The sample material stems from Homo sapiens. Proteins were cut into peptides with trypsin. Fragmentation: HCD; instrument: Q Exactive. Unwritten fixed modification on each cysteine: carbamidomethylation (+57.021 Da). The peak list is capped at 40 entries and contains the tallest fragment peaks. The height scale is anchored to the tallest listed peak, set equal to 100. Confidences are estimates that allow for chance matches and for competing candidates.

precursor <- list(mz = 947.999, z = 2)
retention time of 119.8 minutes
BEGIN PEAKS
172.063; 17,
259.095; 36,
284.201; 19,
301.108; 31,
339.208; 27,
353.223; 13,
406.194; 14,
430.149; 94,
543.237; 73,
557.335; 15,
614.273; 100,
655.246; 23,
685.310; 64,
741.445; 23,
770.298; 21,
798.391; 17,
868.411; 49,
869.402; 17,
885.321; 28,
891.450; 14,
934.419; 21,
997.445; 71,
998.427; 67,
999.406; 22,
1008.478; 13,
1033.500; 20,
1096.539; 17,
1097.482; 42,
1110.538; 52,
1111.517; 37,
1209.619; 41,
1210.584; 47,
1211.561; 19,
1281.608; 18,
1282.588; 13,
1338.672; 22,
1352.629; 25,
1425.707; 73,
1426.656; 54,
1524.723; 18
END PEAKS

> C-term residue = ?
R, arginine.

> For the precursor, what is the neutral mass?
Using (m/z − 1.00728) × 2, the mass is 1893.983 Da.

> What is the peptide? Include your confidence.
IGLSVSEVIEGYEIACR
Confidence in the match: 99%

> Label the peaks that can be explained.
284.201 → b3
353.223 → b4-H2O
406.194 → y3
557.335 → b6
868.411 → y7
891.450 → y16++
997.445 → y8
1110.538 → y9
1209.619 → y10
1338.672 → y11
1425.707 → y12
1524.723 → y13

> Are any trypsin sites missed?
No missed cleavages.

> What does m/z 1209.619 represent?
m/z: 1209.619 | Ion: y10 | Description: the last 10 residues (VIEGYEIACR), charge 1+